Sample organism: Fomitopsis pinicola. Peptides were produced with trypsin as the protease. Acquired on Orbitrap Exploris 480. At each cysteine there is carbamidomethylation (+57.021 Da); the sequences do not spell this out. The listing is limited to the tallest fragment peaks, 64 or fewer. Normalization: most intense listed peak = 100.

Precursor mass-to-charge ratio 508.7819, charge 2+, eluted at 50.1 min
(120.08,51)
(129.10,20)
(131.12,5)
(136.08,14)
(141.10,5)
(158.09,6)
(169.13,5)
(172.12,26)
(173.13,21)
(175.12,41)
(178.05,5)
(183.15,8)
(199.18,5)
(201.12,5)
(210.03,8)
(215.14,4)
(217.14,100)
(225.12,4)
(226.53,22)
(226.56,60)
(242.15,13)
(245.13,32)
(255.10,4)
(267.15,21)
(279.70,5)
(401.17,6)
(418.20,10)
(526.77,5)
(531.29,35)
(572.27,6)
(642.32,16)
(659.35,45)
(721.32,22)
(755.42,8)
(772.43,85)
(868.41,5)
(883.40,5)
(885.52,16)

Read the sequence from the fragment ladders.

At charge 2+, a precursor m/z of 508.7819 gives a neutral mass of 1015.549 Da.

y ladder (C-terminus first), start = water + proton (19.018):
y1 175.12: +156.10 = R
y3 418.20: +243.08 = tentatively D + Q, or E + N, order unknown
y4 531.29: +113.09 = L/I
y5 659.35: +128.06 = Q
y6 772.43: +113.08 = L/I
y7 885.52: +113.09 = L/I
From the last y ion up to MH+: 131.04 = M

Putting the steps together: MLLQL[243.08]R. This is not a full sequence. Any L could be I.

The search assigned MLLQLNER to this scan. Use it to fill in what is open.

NE weighs 243.086, for the gap of 243.08.
Its calculated mass is 1015.548 Da, and the precursor gives 1015.549.

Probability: 0.99
Peaks accounted for: 158.09 -> y1-NH3; 175.12 -> y1; 217.14 -> a2; 242.15 -> internal LQ; 245.13 -> b2; 418.20 -> y3; 531.29 -> y4; 642.32 -> y5-NH3; 659.35 -> y5; 772.43 -> y6; 885.52 -> y7